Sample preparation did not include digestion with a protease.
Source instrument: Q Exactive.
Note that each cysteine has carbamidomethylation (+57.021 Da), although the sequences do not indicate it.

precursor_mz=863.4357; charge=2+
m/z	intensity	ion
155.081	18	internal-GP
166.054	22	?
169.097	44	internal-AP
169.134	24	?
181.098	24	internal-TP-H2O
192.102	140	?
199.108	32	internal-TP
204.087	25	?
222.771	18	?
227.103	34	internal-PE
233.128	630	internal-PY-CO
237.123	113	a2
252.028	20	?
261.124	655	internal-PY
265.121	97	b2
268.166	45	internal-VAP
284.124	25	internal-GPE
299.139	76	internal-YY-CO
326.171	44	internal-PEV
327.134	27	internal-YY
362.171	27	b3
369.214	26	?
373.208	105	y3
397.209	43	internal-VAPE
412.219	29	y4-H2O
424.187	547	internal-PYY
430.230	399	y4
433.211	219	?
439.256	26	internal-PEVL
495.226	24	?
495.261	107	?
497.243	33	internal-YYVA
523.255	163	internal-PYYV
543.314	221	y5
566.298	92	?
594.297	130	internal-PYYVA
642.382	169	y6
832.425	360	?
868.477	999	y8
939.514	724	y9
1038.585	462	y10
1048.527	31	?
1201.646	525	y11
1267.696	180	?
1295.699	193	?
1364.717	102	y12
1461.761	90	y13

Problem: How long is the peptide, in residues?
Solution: The peptide has 15 residues.

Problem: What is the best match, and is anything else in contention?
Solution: YTPYYVAPEVLGPEK
ID confidence: probable, 90%
Lower-ranked matches: none close

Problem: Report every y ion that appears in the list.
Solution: y3, y4, y5, y6, y8, y9, y10, y11, y12 and y13.

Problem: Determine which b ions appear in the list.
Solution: b2 and b3.

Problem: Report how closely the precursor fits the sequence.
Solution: -5.4 ppm, based on a calculated m/z of 863.4403.